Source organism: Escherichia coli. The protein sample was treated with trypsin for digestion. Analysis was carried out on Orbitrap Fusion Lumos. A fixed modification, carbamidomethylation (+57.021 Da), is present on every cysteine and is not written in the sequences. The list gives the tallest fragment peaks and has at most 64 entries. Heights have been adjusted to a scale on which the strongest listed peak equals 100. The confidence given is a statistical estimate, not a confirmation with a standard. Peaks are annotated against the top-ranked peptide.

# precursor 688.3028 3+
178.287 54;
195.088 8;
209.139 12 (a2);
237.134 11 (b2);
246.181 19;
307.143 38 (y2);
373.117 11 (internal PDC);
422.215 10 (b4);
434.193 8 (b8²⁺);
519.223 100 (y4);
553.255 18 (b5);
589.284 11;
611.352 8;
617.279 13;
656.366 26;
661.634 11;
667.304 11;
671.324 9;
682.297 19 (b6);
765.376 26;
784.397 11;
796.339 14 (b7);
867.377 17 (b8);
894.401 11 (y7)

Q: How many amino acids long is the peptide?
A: Residues: 18.

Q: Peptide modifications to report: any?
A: No, none.

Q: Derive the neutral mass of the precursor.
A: The expression (m/z − 1.00728) × 3 evaluates to 2061.887 Da.

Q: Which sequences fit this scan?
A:
#1 HVANMENANSTEFVPDCK (confident, 99%)